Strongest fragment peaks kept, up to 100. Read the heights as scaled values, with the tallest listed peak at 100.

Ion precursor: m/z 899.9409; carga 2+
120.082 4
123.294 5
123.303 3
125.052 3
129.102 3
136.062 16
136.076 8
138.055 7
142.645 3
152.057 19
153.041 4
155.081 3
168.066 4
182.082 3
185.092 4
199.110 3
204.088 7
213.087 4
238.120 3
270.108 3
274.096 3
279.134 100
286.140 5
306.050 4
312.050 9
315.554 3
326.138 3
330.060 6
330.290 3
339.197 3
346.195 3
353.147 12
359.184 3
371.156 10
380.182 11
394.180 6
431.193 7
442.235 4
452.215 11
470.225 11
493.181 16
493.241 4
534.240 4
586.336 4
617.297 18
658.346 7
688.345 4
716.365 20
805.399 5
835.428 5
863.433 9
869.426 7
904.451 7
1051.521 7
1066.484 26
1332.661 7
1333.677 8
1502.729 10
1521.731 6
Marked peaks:
mz,ion
182.082,y1 +Y
279.134,y2 +P
380.182,y3 +T
213.087,b2 +DP
270.108,b3 +G
371.156,b4 +T
470.225,b5 +V
617.297,b6 +F
716.365,b7 +V
1332.661,b12
805.399,y7-NH3
1066.484,y9-NH3
353.147,b4-H2O
452.215,b5-H2O
1502.729,b14-H2O
185.092,a2
155.081,PG internal
199.110,TP internal
286.140,STP internal
394.180,FVM[Oxidation] internal
120.082,immonium F
136.076,immonium Y
Top hit: DPGTVFVM[Oxidation]NKNISTPY
Assignment confidence: confident
Not ruled out: none in contention
PTMs: oxidation on M8; Molecular formula: C80H123N19O26S; Mass error: +3.6 ppm; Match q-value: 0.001; Organism: Homo sapiens; Measured neutral mass: 1797.867 Da

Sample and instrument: The biological material was derived from Homo sapiens. The sample: strain: C1R.B*35:01; material: B-lymphoblastoid cells; genotype: transfected with HLA-B*35:01; treatment: uninfected; extract: HLA class I peptides immunopurified with W6/32 antibody; fraction: pool 3. The experiment did not involve protease digestion of the sample. Analysis was carried out on Q Exactive.